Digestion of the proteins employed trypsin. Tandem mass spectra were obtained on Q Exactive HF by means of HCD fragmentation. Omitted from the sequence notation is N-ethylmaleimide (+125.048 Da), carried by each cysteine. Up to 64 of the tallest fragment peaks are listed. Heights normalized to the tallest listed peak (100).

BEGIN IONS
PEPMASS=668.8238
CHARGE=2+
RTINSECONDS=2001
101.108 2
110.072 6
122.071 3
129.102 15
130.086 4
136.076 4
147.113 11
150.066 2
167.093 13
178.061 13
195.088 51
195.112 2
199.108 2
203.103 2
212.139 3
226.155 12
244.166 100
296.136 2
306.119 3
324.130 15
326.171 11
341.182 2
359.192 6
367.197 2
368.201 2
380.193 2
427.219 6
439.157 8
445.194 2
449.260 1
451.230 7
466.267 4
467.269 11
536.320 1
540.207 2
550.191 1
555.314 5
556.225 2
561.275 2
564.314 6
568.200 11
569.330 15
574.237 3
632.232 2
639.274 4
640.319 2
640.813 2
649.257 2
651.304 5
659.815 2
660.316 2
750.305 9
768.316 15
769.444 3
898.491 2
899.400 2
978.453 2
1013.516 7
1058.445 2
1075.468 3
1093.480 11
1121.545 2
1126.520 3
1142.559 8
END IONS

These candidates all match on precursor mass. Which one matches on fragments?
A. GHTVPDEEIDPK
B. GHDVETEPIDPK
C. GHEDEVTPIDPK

GHEDEVTPIDPK (C). Compare the matched b and y ions: 9 for A, 11 for B and 15 for C.

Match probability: 0.99
Labelled peaks:
147.11  y1
244.17  y2
359.19  y3
569.33  y5
769.44  y7
898.49  y8
1013.52  y9
1142.56  y10
195.09  b2
324.13  b3
439.16  b4
568.20  b5
768.32  b7
978.45  b9
1093.48  b10
129.10  y1-H2O
130.09  y1-NH3
226.16  y2-H2O
341.18  y3-H2O
306.12  b3-H2O
550.19  b5-H2O
649.26  b6-H2O
750.31  b7-H2O
1075.47  b10-H2O
167.09  a2
296.14  a3
540.21  a5
659.82  parent-H2O^2+
660.32  parent-NH3^2+
199.11  internal-TP
326.17  internal-PID
427.22  internal-EVTP
445.19  internal-DEVT
101.11  immonium K
110.07  immonium H